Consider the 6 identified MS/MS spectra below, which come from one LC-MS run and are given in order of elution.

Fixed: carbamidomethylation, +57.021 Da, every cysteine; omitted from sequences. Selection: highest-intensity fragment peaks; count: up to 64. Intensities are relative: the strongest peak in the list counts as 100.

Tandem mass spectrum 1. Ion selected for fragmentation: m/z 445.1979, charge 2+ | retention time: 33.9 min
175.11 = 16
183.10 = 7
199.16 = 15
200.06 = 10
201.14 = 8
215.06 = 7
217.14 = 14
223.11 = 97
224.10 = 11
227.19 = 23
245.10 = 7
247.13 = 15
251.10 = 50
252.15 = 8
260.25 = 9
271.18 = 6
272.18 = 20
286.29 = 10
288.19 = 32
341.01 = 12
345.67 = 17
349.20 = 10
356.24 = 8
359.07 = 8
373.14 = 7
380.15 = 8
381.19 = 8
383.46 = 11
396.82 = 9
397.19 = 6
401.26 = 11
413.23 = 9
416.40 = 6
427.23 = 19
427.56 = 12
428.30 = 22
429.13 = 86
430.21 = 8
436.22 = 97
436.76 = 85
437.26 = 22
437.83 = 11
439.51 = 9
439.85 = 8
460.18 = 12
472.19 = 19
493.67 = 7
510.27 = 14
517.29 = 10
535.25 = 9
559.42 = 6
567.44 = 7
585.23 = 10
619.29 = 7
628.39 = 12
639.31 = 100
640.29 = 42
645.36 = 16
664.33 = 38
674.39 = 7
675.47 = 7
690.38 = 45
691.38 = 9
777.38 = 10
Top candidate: SYEESFK
Estimated confidence: fairly high
Alternatives: none
Modified residues: none
Precursor error: -5.9 ppm
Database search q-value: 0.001
Taxon: Prymnesium parvum
Observed mass: 888.381 Da
What each peak is:
- y(4), 510.27
- y(5), 639.31
- b(2), 251.10
- b(3), 380.15
- a(2), 223.11
- p-H2O++, 436.22
- y(5) 13C, 640.29

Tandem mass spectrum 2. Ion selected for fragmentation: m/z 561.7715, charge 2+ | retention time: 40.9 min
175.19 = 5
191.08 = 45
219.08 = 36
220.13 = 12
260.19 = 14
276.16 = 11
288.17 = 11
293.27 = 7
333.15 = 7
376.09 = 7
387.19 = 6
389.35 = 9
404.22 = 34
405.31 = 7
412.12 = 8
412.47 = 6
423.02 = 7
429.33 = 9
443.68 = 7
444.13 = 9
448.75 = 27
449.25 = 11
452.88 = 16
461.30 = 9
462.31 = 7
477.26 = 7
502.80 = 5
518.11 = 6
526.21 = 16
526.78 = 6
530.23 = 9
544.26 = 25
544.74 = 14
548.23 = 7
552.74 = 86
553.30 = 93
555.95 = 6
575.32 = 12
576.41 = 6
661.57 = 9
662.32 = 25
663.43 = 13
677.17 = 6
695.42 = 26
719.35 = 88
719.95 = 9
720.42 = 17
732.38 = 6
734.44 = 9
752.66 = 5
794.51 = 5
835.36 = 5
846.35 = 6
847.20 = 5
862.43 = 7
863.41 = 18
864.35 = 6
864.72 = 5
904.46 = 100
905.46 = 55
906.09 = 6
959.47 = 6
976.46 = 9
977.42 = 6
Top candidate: AFGQGSADEIK
Estimated confidence: high
Alternatives: none
Modified residues: none
Precursor error: -6.1 ppm
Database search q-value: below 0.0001
Taxon: Prymnesium parvum
Observed mass: 1121.528 Da
What each peak is:
- y(2), 260.19
- y(3), 389.35
- y(5), 575.32
- y(5)++, 288.17
- y(6), 662.32
- y(7), 719.35
- y(9), 904.46
- y(9)++, 452.88
- y(10)++, 526.21
- b(2), 219.08
- b(3), 276.16
- b(4), 404.22
- b(5), 461.30
- b(6), 548.23
- b(8), 734.44
- b(9), 863.41
- b(10), 976.46
- b(4)-NH3, 387.19
- b(6)-H2O, 530.23
- b(9)-NH3, 846.35
- b(10)-NH3, 959.47
- a(2), 191.08
- a(9), 835.36
- p-H2O++, 552.74
- b(4) 13C, 405.31
- y(5) 13C, 576.41
- y(6) 13C, 663.43
- b(9) 13C, 864.35
- y(9) 13C, 905.46
- b(10) 13C, 977.42

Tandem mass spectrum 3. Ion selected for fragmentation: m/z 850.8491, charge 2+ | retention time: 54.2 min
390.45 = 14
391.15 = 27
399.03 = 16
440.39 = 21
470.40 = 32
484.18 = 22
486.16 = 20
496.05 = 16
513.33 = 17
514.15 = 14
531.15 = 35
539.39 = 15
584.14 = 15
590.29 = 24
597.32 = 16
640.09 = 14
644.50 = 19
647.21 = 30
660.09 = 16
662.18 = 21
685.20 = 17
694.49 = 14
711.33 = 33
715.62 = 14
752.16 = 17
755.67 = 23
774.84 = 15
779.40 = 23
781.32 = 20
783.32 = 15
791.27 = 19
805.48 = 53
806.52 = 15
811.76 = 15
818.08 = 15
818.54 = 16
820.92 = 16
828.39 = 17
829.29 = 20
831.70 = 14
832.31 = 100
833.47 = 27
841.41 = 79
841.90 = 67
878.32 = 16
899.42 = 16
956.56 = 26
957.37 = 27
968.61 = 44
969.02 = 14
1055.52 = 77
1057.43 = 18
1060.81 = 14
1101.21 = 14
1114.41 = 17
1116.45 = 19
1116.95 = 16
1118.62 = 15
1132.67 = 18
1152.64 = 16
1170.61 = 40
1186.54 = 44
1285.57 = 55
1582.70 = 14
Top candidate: PSACDDSYSACAGALR
Estimated confidence: fairly high
Alternatives: none
Modified residues: only the fixed ones
Precursor error: -5.5 ppm
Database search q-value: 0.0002
Taxon: Prymnesium parvum
Observed mass: 1699.684 Da
What each peak is:
- y(6), 647.21
- y(8), 805.48
- y(9), 968.61
- y(10), 1055.52
- y(11), 1170.61
- y(12), 1285.57
- b(5), 531.15
- y(11)-H2O, 1152.64
- b(5)-H2O, 513.33
- b(8)-H2O, 878.32
- p-H2O++, 841.41
- y(8) 13C, 806.52

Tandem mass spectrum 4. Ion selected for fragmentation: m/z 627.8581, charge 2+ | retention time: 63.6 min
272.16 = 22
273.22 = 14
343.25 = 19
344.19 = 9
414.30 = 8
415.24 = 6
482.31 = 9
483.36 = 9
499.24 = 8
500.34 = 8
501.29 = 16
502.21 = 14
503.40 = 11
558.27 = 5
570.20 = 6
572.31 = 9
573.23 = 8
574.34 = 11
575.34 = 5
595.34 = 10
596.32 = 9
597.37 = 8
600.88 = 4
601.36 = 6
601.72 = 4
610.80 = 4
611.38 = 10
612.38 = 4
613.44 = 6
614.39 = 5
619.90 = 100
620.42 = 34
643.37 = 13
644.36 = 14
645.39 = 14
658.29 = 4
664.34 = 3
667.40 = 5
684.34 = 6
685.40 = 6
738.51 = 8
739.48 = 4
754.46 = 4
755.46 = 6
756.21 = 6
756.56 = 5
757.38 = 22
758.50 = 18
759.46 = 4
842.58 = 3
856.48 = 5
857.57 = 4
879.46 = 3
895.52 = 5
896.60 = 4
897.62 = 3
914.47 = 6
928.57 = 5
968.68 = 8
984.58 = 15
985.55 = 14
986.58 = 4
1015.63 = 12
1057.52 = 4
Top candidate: QLSAVIAASAAPR
Estimated confidence: high
Alternatives: none
Modified residues: none
Precursor error: -6.0 ppm
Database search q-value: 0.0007
Taxon: Prymnesium parvum
Observed mass: 1253.702 Da
What each peak is:
- y(2), 272.16
- y(3), 343.25
- y(4), 414.30
- y(5), 501.29
- y(6), 572.31
- y(7), 643.37
- b(5), 499.24
- b(6), 612.38
- b(8), 754.46
- y(8)-H2O, 738.51
- b(5)-NH3, 482.31
- b(6)-NH3, 595.34
- b(10)-NH3, 895.52

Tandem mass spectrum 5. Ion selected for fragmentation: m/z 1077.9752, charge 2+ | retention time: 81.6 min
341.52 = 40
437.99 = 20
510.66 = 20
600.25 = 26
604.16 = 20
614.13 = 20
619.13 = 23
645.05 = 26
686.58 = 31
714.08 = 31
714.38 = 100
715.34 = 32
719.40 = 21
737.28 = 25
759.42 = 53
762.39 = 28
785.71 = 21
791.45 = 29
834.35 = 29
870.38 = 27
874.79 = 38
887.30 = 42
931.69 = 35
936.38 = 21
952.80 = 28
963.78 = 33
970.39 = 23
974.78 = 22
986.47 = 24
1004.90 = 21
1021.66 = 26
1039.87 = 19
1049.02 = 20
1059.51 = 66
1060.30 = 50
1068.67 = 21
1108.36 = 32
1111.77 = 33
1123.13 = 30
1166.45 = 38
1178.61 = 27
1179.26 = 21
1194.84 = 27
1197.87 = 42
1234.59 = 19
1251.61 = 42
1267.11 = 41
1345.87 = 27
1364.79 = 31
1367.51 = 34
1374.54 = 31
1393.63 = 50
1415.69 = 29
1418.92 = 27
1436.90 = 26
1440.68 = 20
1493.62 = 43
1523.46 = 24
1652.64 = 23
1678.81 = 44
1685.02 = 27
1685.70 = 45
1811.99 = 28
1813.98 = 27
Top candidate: NQAYANELTEQMQMQEAR
Estimated confidence: fairly high
Alternatives: none
Modified residues: none
Precursor error: -5.2 ppm
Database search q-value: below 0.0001
Taxon: Prymnesium parvum
Observed mass: 2153.936 Da
What each peak is:
- y(6), 762.39
- y(10), 1251.61
- y(11), 1364.79
- y(12), 1493.62
- y(14), 1678.81
- b(7), 791.45
- b(12), 1393.63
- b(14), 1652.64
- y(10)-NH3 or a(11), 1234.59

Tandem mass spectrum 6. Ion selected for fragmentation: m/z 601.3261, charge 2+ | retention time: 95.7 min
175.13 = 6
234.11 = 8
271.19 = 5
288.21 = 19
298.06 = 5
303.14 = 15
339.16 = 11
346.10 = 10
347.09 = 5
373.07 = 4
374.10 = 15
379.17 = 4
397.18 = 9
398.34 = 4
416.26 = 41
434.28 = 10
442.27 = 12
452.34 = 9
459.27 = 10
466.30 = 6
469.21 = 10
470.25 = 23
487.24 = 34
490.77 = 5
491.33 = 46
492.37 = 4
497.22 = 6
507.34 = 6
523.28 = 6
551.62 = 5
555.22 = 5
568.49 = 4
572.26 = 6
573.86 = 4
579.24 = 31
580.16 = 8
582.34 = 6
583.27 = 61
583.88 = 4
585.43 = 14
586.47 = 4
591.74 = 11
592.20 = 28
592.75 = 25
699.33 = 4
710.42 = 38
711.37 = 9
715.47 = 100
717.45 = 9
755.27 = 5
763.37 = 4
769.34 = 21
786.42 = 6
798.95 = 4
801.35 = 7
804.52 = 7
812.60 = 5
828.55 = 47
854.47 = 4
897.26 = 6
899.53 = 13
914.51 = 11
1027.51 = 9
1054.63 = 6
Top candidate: MGNALLWQLR
Estimated confidence: high
Alternatives: none
Modified residues: none
Precursor error: -5.1 ppm
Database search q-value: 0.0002
Taxon: Prymnesium parvum
Observed mass: 1200.638 Da
What each peak is:
- y(1), 175.13
- y(2), 288.21
- y(3), 416.26
- y(5), 715.47
- y(6), 828.55
- y(7), 899.53
- y(8)++, 507.34
- b(3), 303.14
- b(4), 374.10
- b(5), 487.24
- b(7), 786.42
- b(8), 914.51
- b(9), 1027.51
- y(2)-NH3, 271.19
- b(5)-H2O, 469.21
- b(5)-NH3, 470.25
- b(6)-H2O, 582.34
- b(6)-NH3, 583.27
- b(7)-NH3, 769.34
- a(4), 346.10
- a(5), 459.27
- p-H2O++, 592.20

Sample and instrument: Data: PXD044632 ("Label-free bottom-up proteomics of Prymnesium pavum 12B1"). The analysed material came from Prymnesium parvum. Digested with trypsin. Recorded with CID fragmentation (instrument: Orbitrap Fusion). Fragment masses are of low resolution, good to about 0.5 m/z.